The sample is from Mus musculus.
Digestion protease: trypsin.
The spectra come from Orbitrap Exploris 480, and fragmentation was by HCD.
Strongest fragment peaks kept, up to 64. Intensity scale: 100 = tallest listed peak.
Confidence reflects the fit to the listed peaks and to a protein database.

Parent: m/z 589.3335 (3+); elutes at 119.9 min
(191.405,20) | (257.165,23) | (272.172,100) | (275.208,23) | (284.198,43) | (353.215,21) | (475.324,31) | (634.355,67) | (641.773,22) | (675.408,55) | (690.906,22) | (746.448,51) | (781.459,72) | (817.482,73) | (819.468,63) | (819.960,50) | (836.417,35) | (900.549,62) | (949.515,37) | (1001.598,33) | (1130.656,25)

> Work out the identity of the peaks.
{"y8": 817.482, "y12^2": 634.355, "y16^2": 819.468, "y6": 675.408, "y7": 746.448, "b10": 949.515, "b9": 836.417, "y10": 1001.598, "y4": 475.324, "y11": 1130.656, "y2": 275.208, "y13^2": 690.906}

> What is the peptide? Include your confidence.
GAGVTLHEALAAAESLKK
Conf.: 99%
Next best: none in contention